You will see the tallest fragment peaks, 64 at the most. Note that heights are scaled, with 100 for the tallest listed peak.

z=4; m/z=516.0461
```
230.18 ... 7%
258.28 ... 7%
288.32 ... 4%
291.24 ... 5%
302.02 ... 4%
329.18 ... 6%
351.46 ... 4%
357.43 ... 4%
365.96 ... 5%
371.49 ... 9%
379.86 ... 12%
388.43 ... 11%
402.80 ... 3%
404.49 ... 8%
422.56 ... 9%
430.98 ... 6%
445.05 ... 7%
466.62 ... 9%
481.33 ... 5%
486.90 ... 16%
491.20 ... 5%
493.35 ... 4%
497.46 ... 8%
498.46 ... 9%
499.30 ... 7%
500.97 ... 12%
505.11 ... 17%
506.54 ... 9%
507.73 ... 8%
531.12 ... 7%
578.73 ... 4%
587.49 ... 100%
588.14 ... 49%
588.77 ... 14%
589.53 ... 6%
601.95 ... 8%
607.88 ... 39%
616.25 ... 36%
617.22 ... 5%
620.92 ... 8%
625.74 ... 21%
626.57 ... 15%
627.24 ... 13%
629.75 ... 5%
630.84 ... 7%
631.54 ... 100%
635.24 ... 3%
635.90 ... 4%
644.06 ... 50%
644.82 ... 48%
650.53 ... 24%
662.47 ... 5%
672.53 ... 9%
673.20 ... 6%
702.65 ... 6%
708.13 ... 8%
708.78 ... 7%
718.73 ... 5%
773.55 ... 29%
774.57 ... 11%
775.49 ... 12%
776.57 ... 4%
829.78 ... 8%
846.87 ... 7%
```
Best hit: [+57.0215]-LAKYNQILRIEEELGSK
Probability correct: 75%
Alternatives: something unlisted, 25%
Precursor neutral mass: 2060.155 Da
Matched peaks: 291.24: y3+ | 388.43: b6++ | 587.49: y10++ | 644.06: y11++ | 662.47: y6+ | 708.13: y12++ | 775.49: b6+ | 776.57: b6+ isotope | 829.78: b13++

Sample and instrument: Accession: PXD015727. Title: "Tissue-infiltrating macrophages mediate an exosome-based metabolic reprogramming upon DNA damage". Organism: Mus musculus. Experimental condition: run type: fraction series; material: bone marrow-derived macrophage conditioned medium; medium: serum-free medium; time: 24 hours culture; extract: SDS-PAGE gel slices, in-gel trypsin digest. Proteolysis was carried out with trypsin. The mass spectrometer used for acquisition was LTQ Orbitrap. MS2 resolution: low (0.5 m/z tolerance).